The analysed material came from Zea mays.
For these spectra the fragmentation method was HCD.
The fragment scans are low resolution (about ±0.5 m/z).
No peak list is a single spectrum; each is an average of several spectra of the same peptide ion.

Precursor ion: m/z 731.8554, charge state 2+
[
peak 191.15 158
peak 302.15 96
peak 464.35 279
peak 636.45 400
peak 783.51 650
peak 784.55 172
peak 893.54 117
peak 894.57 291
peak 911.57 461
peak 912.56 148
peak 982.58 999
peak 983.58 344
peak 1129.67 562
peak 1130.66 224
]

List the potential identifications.
DAFFAQFATSMVK - near certain, 99%

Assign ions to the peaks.
464.35 is y4, 636.45 is y6, 783.51 is y7, 911.57 is y8, 982.58 is y9, 1129.67 is y10, 893.54 is y8-H2O, 894.57 is y8-NH3, 784.55 is y7 isotope, 912.56 is y8 isotope, 983.58 is y9 isotope, 1130.66 is y10 isotope

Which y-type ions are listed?
y4, y6, y7, y8, y9 and y10.

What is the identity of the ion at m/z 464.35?
m/z 464.35 = y4; the last 4 residues (SMVK), charge 1+.